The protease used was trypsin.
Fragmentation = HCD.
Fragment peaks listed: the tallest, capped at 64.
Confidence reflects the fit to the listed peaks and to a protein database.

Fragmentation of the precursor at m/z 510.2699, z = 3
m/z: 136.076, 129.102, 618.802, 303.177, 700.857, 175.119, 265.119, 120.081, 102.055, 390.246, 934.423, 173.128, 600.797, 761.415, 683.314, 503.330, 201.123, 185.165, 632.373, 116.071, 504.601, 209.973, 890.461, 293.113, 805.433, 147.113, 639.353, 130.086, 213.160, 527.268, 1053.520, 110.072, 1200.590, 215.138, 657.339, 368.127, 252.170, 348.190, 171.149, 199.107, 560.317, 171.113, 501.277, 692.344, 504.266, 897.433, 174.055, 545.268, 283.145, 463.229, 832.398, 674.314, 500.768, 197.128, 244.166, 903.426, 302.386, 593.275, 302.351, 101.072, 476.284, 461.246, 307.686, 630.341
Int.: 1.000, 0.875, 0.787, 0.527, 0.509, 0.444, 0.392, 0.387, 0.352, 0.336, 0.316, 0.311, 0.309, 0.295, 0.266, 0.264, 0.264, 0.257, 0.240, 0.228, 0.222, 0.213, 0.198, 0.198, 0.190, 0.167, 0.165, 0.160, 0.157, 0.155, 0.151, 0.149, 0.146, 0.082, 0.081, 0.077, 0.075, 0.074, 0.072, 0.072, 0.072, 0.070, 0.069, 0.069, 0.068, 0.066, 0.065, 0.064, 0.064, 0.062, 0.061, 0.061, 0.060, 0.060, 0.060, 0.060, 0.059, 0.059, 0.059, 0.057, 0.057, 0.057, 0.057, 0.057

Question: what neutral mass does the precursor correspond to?
The value is 1527.788 Da, the product of (m/z − 1.00728) and 3.

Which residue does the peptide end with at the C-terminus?
Arginine, written R.

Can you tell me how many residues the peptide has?
Residues: 12.

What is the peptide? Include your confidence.
KSIFYEEELSKR (0.99)

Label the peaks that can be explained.
175.119: y1+
390.246: y3+
503.330: y4+
252.170: y4++
632.373: y5+
761.415: y6+
890.461: y7+
1053.520: y8+
527.268: y8++
1200.590: y9+
600.797: y9++
657.339: y10++
700.857: y11++
476.284: b4+
639.353: b5+
897.433: b7+
307.686: y5-H2O++
692.344: y11-NH3++
199.107: b2-NH3+
504.266: precursor-H2O+++
504.601: precursor-NH3+++
173.128: int SI-CO
201.123: int SI
265.119: int YE-CO
293.113: int YE
348.190: int SIF
102.055: Imm-E
120.081: Imm-F
136.076: Imm-Y

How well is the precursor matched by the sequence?
By calculation the m/z is 510.2717, which means an error of -3.6 ppm.

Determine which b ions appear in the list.
b4, b5 and b7.

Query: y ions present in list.
y1, y3, y4, y5, y6, y7, y8, y9, y10 and y11.

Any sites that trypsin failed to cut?
The enzyme failed to cut after K1 and K11, giving a count of 2.